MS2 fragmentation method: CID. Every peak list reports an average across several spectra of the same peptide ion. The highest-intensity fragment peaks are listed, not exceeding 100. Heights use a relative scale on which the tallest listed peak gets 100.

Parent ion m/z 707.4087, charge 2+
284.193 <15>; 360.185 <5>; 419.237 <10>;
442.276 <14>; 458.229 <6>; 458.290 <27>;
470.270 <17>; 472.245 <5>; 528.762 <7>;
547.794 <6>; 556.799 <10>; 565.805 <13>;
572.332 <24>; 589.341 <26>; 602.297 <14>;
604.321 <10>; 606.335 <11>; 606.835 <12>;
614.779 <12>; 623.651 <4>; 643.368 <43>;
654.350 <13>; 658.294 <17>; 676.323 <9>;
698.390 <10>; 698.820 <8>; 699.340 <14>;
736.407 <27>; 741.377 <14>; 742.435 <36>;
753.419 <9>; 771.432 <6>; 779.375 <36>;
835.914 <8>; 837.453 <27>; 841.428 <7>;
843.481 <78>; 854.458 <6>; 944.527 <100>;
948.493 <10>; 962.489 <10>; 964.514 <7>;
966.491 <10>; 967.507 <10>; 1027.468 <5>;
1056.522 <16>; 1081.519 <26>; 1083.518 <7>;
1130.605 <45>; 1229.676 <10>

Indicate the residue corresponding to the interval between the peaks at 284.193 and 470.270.
With a residue mass of 186.079, tryptophan (W) matches the gap of 186.077.

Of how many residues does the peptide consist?
Length: 13 residues.

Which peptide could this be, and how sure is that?
IAVWTTVANPITK
Confidence: 99%
Other contenders: none

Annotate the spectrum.
- 458.290: y4
- 572.332: y5
- 643.368: y6
- 742.435: y7
- 843.481: y8
- 944.527: y9
- 1130.605: y10
- 565.805: y10²⁺
- 1229.676: y11
- 284.193: b3
- 470.270: b4
- 771.432: b7
- 556.799: y10-H2O²⁺
- 606.335: y11-H2O²⁺
- 654.350: b6-H2O
- 753.419: b7-H2O
- 442.276: a4
- 698.390: p-H2O²⁺
- 458.229: internal AVWT
- 606.835: y11-H2O²⁺ 13C

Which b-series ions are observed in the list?
b3, b4 and b7.

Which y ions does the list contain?
y4, y5, y6, y7, y8, y9, y10 and y11.

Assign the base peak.
What appears at m/z 944.527 is y9, namely the last 9 residues (TTVANPITK), charge 1+.

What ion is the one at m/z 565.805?
m/z 565.805 is assigned as y10²⁺, that is, the last 10 residues (WTTVANPITK), charge 2+.